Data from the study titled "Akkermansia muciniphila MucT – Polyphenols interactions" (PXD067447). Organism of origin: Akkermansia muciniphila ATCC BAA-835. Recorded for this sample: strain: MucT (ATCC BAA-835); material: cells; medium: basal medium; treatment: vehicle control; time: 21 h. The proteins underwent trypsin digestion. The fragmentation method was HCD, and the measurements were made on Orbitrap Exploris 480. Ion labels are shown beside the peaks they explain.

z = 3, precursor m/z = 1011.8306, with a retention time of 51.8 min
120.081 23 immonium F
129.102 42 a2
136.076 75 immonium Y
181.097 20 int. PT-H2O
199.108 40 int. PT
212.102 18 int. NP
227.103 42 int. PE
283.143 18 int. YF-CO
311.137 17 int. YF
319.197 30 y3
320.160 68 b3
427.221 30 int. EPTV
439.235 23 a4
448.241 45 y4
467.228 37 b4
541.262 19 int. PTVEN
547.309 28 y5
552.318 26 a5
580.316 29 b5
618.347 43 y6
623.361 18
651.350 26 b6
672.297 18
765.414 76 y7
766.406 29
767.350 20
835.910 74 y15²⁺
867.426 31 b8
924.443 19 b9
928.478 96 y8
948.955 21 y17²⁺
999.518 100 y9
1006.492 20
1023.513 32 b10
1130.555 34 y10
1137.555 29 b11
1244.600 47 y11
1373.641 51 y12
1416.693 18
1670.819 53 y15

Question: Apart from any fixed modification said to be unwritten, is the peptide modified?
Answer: Negative.

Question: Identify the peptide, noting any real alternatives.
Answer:
1. GVYFLADTGVNPEPTVENMAYFAVETAK, 90%

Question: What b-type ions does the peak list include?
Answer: b3, b4, b5, b6, b8, b9, b10 and b11.